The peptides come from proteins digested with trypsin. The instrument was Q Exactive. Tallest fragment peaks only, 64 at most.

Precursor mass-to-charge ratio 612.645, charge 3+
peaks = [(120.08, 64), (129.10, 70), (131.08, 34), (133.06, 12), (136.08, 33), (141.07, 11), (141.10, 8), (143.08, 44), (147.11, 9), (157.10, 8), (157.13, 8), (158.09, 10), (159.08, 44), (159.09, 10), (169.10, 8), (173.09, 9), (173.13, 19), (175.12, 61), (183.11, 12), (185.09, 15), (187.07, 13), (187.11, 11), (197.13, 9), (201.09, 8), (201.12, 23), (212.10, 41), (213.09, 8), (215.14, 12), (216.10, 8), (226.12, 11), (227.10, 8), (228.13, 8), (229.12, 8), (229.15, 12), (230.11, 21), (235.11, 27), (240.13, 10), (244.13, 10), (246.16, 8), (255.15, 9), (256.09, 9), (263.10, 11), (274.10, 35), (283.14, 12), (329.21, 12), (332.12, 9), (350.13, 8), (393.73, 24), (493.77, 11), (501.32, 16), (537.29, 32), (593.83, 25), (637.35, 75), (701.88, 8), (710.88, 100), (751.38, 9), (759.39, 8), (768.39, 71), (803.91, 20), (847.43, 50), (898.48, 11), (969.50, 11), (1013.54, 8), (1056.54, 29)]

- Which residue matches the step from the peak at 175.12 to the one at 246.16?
  The difference is 71.04, which corresponds to alanine (A), residue mass 71.04.

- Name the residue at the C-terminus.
  It is arginine (R).

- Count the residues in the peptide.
  Peptide length = 18 residues.

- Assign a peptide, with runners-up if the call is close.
  AASADFSLSAEERAAIAR (confidence 99%)

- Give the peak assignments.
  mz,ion
710.88,y13(2+)
637.35,y12(2+)
768.39,y14(2+)
120.08,imm(F)
175.12,y1
847.43,y16(2+)
159.08,int. AS
143.08,b2
212.10,b3-H2O
274.10,int. SAD
131.08,int. AS-CO
537.29,y10(2+)
1056.54,y10-NH3
235.11,int. FS
593.83,y11(2+)
393.73,y7(2+)
201.12,int. SL
230.11,b3
803.91,y15(2+)
173.13,int. SL-CO
501.32,y5
187.07,int. AD
329.21,y6(2+)
183.11,int. SL-H2O
283.14,b4-H2O
141.07,int. AS-H2O
898.48,y8-NH3
493.77,y9(2+)
263.10,int. DF
969.50,y9-NH3
158.09,y1-NH3
256.09,int. SAD-H2O
173.09,int. AE-CO
332.12,int. DFS-H2O
759.39,y14-H2O(2+)
350.13,int. DFS
701.88,y13-H2O(2+)
246.16,y2
201.09,int. AE

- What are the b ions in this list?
  b2 and b3.

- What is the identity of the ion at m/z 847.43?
  The m/z 847.43 peak is y16(2+), meaning the last 16 residues (SADFSLSAEERAAIAR), charge 2+.